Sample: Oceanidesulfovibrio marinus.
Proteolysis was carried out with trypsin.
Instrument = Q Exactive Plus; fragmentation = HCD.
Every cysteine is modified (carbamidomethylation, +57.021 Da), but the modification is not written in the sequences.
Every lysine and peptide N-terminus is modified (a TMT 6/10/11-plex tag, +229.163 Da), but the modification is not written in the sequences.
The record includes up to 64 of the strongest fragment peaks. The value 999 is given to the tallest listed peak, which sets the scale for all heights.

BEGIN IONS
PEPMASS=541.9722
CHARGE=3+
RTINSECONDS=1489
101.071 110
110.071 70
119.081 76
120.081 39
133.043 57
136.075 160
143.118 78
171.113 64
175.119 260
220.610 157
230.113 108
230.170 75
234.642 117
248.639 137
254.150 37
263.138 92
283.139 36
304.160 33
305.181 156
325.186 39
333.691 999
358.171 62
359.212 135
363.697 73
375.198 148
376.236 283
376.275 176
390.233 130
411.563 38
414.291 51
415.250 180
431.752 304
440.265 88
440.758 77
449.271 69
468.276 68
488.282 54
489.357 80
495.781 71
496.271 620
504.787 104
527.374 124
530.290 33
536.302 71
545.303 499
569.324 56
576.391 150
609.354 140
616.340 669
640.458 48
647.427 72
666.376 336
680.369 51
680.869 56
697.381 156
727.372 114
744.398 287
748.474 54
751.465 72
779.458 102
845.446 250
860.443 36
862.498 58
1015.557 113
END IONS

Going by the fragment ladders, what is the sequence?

A precursor at m/z 541.9722 with charge 3+ means a neutral mass of 1622.895 Da.

y series from the C-terminal end, starting value H2O + H+ (19.018):
y1 175.119: +156.101 = R
y2 304.160: +129.041 = E
y3 375.198: +71.038 = A
y4 488.282: +113.084 = L/I
y5 545.303: +57.021 = G
y6 616.340: +71.037 = A
y7 744.398: +128.058 = Q
y8 845.446: +101.048 = T
y10 1015.557: +170.111 = perhaps A + V, or G + L/I (order unknown)
Final y -> MH+: 608.35 = a stretch of undetermined residues

b ions in order from the N-terminus, measured from a proton (1.007):
b1 359.212: +358.205 = E with the terminal +229.16
b2 496.271: +137.059 = H
b3 609.354: +113.083 = L/I
b4 666.376: +57.022 = G
b5 779.458: +113.082 = L/I

Assigned peptide EHLGLTQAGLAER, theoretical mass 1622.894 Da. Telling L from I takes more than these masses.

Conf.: almost certain
Ions assigned:
b4^2: 333.691
y6: 616.340
b2: 496.271
y5: 545.303
b4: 666.376
b6-H2O^2: 431.752
y7: 744.398
y1: 175.119
y8: 845.446
b3^2: 305.181
y3: 375.198
b3: 609.354
b2^2: 248.639
b1: 359.212
b5^2: 390.233
y7-NH3: 727.372
y10: 1015.557
Imm-Q: 101.071
int TQ: 230.113
b7^2: 504.787
b5: 779.458
int LG-CO: 143.118
b6^2: 440.758
cleaved tag: 230.170
y7-H2O^2: 363.697
a5: 751.465
b7-H2O^2: 495.781
Imm-H: 110.071
a2: 468.276
int LG: 171.113
y3-NH3: 358.171
b6-H2O: 862.498
y4: 488.282
y2: 304.160